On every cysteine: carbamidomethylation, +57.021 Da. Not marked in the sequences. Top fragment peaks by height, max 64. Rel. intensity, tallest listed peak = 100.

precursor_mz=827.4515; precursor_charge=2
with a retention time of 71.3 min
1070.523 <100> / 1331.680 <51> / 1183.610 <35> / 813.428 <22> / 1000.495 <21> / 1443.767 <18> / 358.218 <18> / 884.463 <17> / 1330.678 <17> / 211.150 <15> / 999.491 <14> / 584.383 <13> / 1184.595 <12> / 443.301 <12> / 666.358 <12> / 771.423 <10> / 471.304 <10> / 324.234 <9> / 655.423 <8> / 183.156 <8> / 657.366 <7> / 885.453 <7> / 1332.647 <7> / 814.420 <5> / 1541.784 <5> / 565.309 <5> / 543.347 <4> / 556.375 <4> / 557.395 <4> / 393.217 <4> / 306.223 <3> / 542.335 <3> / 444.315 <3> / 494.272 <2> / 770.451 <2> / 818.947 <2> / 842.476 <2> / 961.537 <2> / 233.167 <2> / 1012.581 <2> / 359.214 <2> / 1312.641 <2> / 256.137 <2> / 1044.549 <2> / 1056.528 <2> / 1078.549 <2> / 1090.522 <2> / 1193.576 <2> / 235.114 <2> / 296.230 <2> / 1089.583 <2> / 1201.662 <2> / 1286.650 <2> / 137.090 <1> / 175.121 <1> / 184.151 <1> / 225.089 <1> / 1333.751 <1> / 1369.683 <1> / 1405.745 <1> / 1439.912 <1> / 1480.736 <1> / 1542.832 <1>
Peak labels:
y1 +R 175.12
y3 +AF 393.22
y4 +T 494.27
y5 +A 565.31
y6 +T 666.36
y7 +F 813.43
y8 +A 884.46
y9 +D 999.49
y10 +A 1070.52
y11 +I 1183.61
y12 +F 1330.68
y13 +I 1443.77
b3 +LPI 324.23
b4 +F 471.30
b5 +I 584.38
b6 +A 655.42
b7 +D 770.45
b10 +AFT 1089.58
b3-H2O 306.22
a3 296.23
a4 443.30
prec-NH3++ 818.95
PIFIA internal 542.34
PIFIAD internal 657.37
Peptide: LPIFIADAFTATAFR (99%)
PTMs: none; Molecular formula: C80H120N18O20; Mass error: -2.5 ppm; Explained intensity: 60%; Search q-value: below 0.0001; Observed mass: 1652.888 Da; Order not shown by the fragments: L1-P2, A13-F14

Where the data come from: The protease used was trypsin.